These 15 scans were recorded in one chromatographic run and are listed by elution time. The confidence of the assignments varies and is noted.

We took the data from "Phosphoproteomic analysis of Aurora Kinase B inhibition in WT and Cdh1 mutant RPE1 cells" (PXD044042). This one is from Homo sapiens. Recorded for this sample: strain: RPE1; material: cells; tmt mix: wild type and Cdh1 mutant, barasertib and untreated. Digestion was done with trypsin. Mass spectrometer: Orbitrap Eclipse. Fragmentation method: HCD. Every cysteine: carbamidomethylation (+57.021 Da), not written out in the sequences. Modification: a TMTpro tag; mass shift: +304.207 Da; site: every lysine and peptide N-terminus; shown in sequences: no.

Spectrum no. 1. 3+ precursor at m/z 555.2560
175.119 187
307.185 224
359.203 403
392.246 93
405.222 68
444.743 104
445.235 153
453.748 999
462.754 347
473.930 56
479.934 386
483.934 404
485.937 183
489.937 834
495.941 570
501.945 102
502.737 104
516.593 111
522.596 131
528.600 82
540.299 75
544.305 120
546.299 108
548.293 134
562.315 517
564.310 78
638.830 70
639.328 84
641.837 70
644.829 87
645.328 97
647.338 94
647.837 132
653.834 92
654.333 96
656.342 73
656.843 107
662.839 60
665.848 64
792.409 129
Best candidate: SST(+79.97)PPRQS(+79.97)PSR (0.80) / SS(+79.97)TPPRQS(+79.97)PSR (0.15)
What each peak is, taking the likeliest candidate: y1+ at 175.119, y3+ at 359.203, b1+ at 392.246, y7-H3PO4++ at 405.222, y8-H3PO4++ at 453.748, y8++ at 502.737, p-H3PO4+++ at 522.596, b3-H3PO4+ at 562.315

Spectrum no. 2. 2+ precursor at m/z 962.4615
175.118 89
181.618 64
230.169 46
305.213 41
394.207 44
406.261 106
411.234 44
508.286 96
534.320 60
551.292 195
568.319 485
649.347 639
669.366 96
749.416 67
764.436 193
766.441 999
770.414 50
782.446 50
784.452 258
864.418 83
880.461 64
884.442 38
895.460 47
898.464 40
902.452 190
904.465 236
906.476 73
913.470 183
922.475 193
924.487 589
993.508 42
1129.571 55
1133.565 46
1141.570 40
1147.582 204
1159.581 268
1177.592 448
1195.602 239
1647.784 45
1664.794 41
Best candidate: TQDPSS(+79.97)PGTTPPQAR (0.95)
What each peak is: y1+ at 175.118, tag ion at 305.213, internal-PPQA at 394.207, b1+ at 406.261, b2+ at 534.320, y5-NH3+ at 551.292, y5+ at 568.319, b3+ at 649.347, y6+ at 669.366, y7+ at 770.414, b6-H3PO4+ at 902.452, y9-H2O+ at 906.476, p-H3PO4++ at 913.470, y9+ at 924.487, y10-H3PO4+ at 993.508, y12-H3PO4+ at 1177.592

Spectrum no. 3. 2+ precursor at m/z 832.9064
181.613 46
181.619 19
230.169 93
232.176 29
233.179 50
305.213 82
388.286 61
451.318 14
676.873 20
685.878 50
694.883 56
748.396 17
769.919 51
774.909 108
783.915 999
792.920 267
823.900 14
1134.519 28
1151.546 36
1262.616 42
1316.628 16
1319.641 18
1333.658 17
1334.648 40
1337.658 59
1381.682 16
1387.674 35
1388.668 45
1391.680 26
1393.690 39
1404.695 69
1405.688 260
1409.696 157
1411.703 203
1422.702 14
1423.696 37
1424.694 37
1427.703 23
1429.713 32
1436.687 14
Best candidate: unassigned

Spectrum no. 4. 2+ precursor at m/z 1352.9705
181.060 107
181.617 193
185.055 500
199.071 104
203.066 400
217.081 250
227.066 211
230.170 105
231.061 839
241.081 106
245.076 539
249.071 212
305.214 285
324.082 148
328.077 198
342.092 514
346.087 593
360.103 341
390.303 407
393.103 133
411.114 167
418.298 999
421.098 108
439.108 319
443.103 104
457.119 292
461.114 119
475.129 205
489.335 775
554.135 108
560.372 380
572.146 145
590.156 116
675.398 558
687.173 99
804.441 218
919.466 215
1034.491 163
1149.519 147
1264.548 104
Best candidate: unassigned

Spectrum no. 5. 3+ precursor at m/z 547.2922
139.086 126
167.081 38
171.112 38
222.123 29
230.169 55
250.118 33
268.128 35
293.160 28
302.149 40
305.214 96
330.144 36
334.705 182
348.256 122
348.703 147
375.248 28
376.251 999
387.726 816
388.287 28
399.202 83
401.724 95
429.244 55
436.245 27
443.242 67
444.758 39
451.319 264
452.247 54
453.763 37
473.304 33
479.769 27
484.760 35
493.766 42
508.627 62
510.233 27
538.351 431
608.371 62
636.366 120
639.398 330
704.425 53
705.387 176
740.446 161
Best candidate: APYS(+79.97)PTTSK (0.99)
What each peak is: tag ion at 305.214, a1+ at 348.256, b1+ at 376.251, y1+ at 451.319, y6-H3PO4++ at 453.763, b2+ at 473.304, y2+ at 538.351, a3+ at 608.371, b3+ at 636.366, y3+ at 639.398, b4-H3PO4+ at 705.387, y4+ at 740.446

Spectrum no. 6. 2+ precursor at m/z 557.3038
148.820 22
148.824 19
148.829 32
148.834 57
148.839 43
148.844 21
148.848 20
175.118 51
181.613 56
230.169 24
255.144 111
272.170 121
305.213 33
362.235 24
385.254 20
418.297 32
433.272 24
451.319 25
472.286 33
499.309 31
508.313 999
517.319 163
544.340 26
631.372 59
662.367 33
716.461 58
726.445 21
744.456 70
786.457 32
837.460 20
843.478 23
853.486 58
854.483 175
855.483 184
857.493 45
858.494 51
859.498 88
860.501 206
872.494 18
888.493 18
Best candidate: GIS(+79.97)SLPR (0.95)
What each peak is: y1+ at 175.118, y2-NH3+ at 255.144, y2+ at 272.170, tag ion at 305.213, b1+ at 362.235, y3+ at 385.254, y4+ at 472.286, p-H3PO4++ at 508.313, b3-H3PO4+ at 544.340, b4-H3PO4+ at 631.372, b5-H3PO4+ at 744.456

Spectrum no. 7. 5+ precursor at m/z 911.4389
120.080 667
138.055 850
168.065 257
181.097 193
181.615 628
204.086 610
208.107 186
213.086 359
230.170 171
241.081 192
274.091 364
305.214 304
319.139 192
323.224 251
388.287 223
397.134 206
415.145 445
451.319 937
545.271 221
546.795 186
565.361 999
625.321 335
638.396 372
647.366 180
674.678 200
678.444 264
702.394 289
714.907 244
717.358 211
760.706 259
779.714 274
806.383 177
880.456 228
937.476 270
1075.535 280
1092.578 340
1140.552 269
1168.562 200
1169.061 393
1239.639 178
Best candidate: unidentified

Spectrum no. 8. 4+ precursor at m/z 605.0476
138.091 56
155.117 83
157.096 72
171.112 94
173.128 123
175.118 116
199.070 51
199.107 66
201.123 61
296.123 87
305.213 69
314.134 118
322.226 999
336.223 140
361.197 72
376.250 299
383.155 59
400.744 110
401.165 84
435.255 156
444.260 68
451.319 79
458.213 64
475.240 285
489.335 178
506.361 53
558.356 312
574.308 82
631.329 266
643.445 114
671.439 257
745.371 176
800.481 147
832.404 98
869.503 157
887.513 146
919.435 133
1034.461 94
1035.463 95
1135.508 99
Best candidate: ALS(+79.97)IESLSPTDSSNGVNWR (0.99)
What each peak is: internal-GV at 157.096, internal-PT-CO at 171.112, internal-SL-CO at 173.128, y1+ at 175.118, internal-PT at 199.107, internal-SL at 201.123, internal-PTD-H2O at 296.123, tag ion at 305.213, internal-PTD at 314.134, y2+ at 361.197, b1+ at 376.250, internal-SPTD at 401.165, y3-NH3+ at 458.213, y3+ at 475.240, b2+ at 489.335, b3-H3PO4+ at 558.356, y4+ at 574.308, y5+ at 631.329, b4-H3PO4+ at 671.439, y6+ at 745.371, b5-H3PO4+ at 800.481, y7+ at 832.404, b6-H3PO4+ at 887.513, y8+ at 919.435, y9+ at 1034.461, y9+ M+1 at 1035.463, y10+ at 1135.508

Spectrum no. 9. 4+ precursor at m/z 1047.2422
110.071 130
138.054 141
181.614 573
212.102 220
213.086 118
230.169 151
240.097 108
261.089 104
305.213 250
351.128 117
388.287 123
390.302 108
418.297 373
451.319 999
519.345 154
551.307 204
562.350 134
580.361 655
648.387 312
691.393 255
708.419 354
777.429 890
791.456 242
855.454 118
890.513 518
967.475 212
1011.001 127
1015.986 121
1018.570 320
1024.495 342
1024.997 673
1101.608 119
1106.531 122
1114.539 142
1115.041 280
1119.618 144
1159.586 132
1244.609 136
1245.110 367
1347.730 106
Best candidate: LTEELQTVENGYHDNPTLEVMETSS(+79.97)EM(+15.99)QEK (0.35) / LTEELQTVENGYHDNPTLEVMETS(+79.97)SEM(+15.99)QEK (0.30) / LTEELQTVENGYHDNPTLEVMET(+79.97)SSEM(+15.99)QEK (0.20) / LTEELQTVENGYHDNPT(+79.97)LEVMETSSEM(+15.99)QEK (0.05)
What each peak is, taking the likeliest candidate: Imm-H at 110.071, internal-NP at 212.102, internal-ME at 261.089, tag ion at 305.213, a1+ at 390.302, b1+ at 418.297, y1+ at 451.319, b2+ at 519.345, y2-H2O+ at 562.350, y2+ at 580.361, b3+ at 648.387, y3-NH3+ at 691.393, y3+ at 708.419, b4+ at 777.429, y4-CH4SO+ at 791.456, y4+ at 855.454, b5+ at 890.513, b14++ at 967.475, b15-NH3++ at 1015.986, b6+ at 1018.570, b15++ at 1024.495, b15++ M+1 at 1024.997, b7-H2O+ at 1101.608, b17-H2O++ at 1114.539, b17-NH3++ at 1115.041, b7+ at 1119.618, b19++ at 1244.609, b19++ M+1 at 1245.110, b9+ at 1347.730

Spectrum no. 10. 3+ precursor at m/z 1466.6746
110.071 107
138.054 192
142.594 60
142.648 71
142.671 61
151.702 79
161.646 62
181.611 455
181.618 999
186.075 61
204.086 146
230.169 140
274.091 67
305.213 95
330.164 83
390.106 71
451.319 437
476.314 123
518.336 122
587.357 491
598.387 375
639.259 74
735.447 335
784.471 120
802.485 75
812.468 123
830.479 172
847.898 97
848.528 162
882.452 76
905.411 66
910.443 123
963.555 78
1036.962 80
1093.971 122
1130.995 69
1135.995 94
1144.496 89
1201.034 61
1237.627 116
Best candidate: GRS(+79.97)PQPPAEEDEDDFDDTLVAIDTYNCDLHFK (0.90)
What each peak is: Imm-H at 110.071, tag ion at 305.213, internal-DTL at 330.164, internal-NCD at 390.106, y1+ at 451.319, b2+ at 518.336, b3-H3PO4+ at 587.357, y2+ at 598.387, internal-PPAEED at 639.259, y3+ at 735.447, b5-H3PO4+ at 812.468, b13-H3PO4++ at 847.898, y4+ at 848.528, a5+ at 882.452, b14-H3PO4++ at 905.411, b5+ at 910.443, y5+ at 963.555, b17-H3PO4++ at 1093.971, b18-H3PO4++ at 1144.496, b19-H3PO4++ at 1201.034, y7+ at 1237.627

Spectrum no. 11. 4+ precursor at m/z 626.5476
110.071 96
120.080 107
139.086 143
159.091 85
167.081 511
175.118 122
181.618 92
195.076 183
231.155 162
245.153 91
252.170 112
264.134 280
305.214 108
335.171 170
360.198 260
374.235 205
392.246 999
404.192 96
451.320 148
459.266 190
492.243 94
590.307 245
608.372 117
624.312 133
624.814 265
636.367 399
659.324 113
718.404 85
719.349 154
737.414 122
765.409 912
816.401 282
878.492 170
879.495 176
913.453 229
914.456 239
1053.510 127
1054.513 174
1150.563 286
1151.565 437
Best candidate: SPFEIIS(+79.97)PPAS(+79.97)PPEMVGQR (0.99)
What each peak is: Imm-F at 120.080, y1+ at 175.118, tag ion at 305.214, y3+ at 360.198, b1+ at 392.246, y4+ at 459.266, y5+ at 590.307, a3+ at 608.372, y12-H3PO4++ at 624.312, b3+ at 636.367, y6+ at 719.349, a4+ at 737.414, b4+ at 765.409, y7+ at 816.401, b5+ at 878.492, b5+ M+1 at 879.495, y8+ at 913.453, y8+ M+1 at 914.456, y10-H3PO4+ at 1053.510, y11-H3PO4+ at 1150.563

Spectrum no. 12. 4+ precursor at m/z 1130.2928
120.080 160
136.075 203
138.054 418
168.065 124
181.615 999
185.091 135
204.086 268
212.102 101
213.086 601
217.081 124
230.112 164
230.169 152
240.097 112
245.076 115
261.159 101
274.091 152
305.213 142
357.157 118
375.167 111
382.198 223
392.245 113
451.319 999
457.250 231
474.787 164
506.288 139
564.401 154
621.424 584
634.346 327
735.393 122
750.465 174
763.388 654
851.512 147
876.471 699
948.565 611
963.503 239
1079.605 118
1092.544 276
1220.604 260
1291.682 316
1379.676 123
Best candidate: SNQELSEQGTSFSQTCLTQFLEDEYPDMPTEGIK (0.90)
What each peak is: Imm-F at 120.080, Imm-Y at 136.075, internal-PD-CO at 185.091, internal-QT-H2O at 212.102, internal-PD at 213.086, internal-SE at 217.081, internal-QT at 230.112, internal-ED at 245.076, internal-FL at 261.159, tag ion at 305.213, internal-TCL-H2O at 357.157, internal-TCL at 375.167, b1+ at 392.245, y1+ at 451.319, y6++ at 474.787, b2+ at 506.288, y2+ at 564.401, y3+ at 621.424, b3+ at 634.346, a4+ at 735.393, y4+ at 750.465, b4+ at 763.388, y5+ at 851.512, b5+ at 876.471, y6+ at 948.565, b6+ at 963.503, y7+ at 1079.605, b7+ at 1092.544, b8+ at 1220.604, y9+ at 1291.682

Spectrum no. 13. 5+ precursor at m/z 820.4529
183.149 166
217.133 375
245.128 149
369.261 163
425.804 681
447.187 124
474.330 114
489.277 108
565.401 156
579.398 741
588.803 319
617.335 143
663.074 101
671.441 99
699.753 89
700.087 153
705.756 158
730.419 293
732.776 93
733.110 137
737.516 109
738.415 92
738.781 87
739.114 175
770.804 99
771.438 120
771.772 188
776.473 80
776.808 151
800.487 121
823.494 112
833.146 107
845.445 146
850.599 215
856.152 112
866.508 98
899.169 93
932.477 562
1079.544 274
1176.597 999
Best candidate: KLPPLPSLTSQPHQVLAS(+79.97)EPIPFSDLQQVSR (0.45) / KLPPLPSLTS(+79.97)QPHQVLASEPIPFSDLQQVSR (0.25) / KLPPLPSLT(+79.97)SQPHQVLASEPIPFSDLQQVSR (0.10) / something unlisted (0.20)
What each peak is, taking the likeliest candidate: internal-PF-CO at 217.133, internal-PF at 245.128, b1++ at 369.261, b2++ at 425.804, internal-PFSD at 447.187, b3++ at 474.330, y4+ at 489.277, b5++ at 579.398, y10++ at 588.803, y5+ at 617.335, b7++ at 671.441, y6+ at 730.419, b1+ at 737.516, y7+ at 845.445, b2+ at 850.599, y8+ at 932.477, y9+ at 1079.544, y10+ at 1176.597

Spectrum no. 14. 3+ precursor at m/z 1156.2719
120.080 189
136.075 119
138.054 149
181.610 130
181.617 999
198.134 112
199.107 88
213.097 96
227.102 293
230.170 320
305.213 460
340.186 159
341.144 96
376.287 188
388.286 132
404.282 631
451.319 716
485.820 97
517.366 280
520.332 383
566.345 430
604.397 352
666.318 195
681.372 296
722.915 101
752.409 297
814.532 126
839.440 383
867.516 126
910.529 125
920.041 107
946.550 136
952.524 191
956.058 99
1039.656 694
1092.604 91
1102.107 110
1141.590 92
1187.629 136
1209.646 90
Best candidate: VLSPLRS(+79.97)PPLIGSESAYESFLSADDK (0.99)
What each peak is: Imm-F at 120.080, Imm-Y at 136.075, tag ion at 305.213, a1+ at 376.287, b1+ at 404.282, y1+ at 451.319, b6++ at 485.820, b2+ at 517.366, b7-H3PO4++ at 520.332, y2+ at 566.345, b3+ at 604.397, y3+ at 681.372, b10++ at 722.915, y4+ at 752.409, b5+ at 814.532, y5+ at 839.440, b15-H3PO4++ at 910.529, y6+ at 952.524, b7-H3PO4+ at 1039.656

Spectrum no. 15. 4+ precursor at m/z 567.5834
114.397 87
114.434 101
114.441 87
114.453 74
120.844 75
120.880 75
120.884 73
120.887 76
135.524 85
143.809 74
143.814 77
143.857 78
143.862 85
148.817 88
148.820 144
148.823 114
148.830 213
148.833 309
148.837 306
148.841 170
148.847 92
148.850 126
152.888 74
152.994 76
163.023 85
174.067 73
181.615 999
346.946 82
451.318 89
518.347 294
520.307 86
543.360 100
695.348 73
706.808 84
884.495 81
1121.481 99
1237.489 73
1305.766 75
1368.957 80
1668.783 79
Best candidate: not identified